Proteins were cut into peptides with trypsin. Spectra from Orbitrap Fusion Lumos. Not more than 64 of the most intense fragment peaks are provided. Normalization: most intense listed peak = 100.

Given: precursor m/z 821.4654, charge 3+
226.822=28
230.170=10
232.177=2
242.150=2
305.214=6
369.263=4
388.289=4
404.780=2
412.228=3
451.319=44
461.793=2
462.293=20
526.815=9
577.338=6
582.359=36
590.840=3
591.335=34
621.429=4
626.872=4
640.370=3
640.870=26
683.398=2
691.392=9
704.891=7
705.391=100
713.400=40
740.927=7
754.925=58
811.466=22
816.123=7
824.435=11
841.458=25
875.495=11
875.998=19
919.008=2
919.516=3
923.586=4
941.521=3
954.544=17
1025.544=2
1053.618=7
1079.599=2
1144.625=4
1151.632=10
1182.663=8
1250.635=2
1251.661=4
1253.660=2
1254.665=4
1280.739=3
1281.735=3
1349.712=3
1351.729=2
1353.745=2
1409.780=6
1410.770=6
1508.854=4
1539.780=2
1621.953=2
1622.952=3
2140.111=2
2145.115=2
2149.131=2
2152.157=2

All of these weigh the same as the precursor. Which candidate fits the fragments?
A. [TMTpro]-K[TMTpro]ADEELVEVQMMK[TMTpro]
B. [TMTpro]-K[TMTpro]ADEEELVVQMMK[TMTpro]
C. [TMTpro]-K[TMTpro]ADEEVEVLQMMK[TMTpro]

C fits best. The number of matched b and y ions is 16 for A, 16 for B and 22 for C.

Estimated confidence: high, 99%
Peaks accounted for: 705.391: b7^2; 754.925: b8^2; 451.319: y1; 713.400: y3; 582.359: y2; 591.335: b5^2; 640.870: b6^2; 841.458: y4; 811.466: b9^2; 462.293: b3^2; 875.998: b10^2 M+1; 954.544: y5; 875.495: b10^2; 824.435: y4-NH3; 526.815: b4^2; 1182.663: y7; 1053.618: y6; 1410.770: y9; 305.214: cleaved tag; 1409.780: b7; 1508.854: b8; 923.586: b3; 369.263: b1^2; 1281.735: b6 M+1; 1280.739: b6; 242.150: internal LQ; 404.780: b2^2